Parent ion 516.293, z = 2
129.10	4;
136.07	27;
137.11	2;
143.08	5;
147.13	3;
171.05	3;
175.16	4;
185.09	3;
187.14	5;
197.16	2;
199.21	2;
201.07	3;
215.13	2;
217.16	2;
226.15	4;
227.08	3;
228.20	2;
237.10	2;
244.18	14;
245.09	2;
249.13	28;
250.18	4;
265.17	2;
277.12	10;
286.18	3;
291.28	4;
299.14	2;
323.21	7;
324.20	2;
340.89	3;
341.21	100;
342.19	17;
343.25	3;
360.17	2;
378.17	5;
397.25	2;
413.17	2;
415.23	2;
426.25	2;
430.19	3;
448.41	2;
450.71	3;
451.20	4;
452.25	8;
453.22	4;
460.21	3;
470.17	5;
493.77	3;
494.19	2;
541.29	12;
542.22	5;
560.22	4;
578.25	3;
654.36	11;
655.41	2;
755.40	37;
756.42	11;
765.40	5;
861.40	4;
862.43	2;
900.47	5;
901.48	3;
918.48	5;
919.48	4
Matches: {"IYTLAEPPK": "99%"}
Mods: none
Molecular formula: C49H78N10O14
Explained intensity: 70%
Source protein: Polyamine aminopropyltransferase (speE, Q117N7)
Residues: 297-305
Taxon: Trichodesmium erythraeum
Neutral mass: 1030.571 Da
Order not fixed by the main ion series: none
Peaks accounted for: {"129.10": "y1-H2O", "136.07": "immonium Y", "147.13": "y1", "226.15": "y2-H2O", "244.18": "y2", "249.13": "a2", "277.12": "b2", "323.21": "y3-H2O", "341.21": "y3", "360.17": "b3-H2O", "378.17": "b3", "452.25": "y4-H2O", "470.17": "y4", "541.29": "y5", "542.22": "y5 iso1", "654.36": "y6", "655.41": "y6 iso1", "755.40": "y7", "756.42": "y7 iso1", "900.47": "y8-H2O", "918.48": "y8", "919.48": "y8 iso1"}

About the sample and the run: Species of origin: Trichodesmium erythraeum IMS101. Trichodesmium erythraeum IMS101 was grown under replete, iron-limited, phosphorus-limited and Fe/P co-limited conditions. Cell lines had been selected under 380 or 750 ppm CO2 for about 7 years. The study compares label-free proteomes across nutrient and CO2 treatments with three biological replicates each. The sample: strain: IMS101. The protein sample was treated with trypsin for digestion. The instrument in this experiment was Orbitrap Fusion. Fragment tolerance: 0.5 m/z.